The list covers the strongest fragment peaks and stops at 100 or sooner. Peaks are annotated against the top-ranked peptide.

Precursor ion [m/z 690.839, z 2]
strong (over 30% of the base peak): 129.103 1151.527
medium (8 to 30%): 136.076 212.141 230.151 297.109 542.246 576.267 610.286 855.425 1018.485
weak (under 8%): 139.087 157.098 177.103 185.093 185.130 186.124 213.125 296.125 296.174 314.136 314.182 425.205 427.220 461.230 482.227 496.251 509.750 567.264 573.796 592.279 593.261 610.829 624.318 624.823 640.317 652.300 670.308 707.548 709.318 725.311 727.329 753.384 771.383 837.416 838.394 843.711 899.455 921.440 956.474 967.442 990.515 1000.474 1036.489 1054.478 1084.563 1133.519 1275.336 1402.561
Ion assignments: 297.109 = y2 +YD, 425.205 = y3 +K, 482.227 = y4 +G, 610.286 = y5 +Q, 725.311 = y6 +D, 838.394 = y7 +L, 967.442 = y8 +E, 1054.478 = y9 +S, 1151.527 = y10 +P, 576.267 = y10(2+), 640.317 = y11(2+) +K, 230.151 = b2 +TK, 771.383 = b7, 899.455 = b8 +Q, 956.474 = b9 +G, 1084.563 = b10 +K, 624.318 = b11(2+) +Y, 592.279 = y5-18, 593.261 = y5-17, 1133.519 = y10-18, 567.264 = y10-18(2+), 212.141 = b2-18, 213.125 = b2-17, 753.384 = b7-18, 157.098 = int(PS-28), 185.093 = int(PS), 186.124 = int(GK), 296.125 = int(PSE-18), 314.136 = int(PSE), 314.182 = int(QGK), 427.220 = int(PSEL), 542.246 = int(PSELD), 670.308 = int(PSELDQ), 136.076 = immonium Y, 624.823 = b11(2+) iso1
Candidate: TKPSELDQGKYD
Match probability: 99%
Competing matches: n/a
Calculated monoisotopic mass: 1379.6569 Da | Share of listed intensity explained: 61% | Precursor neutral mass: 1379.663 Da | Stretches of unproven order: none

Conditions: Sampled organism(s): Homo sapiens. MS/MS fragmentation: HCD.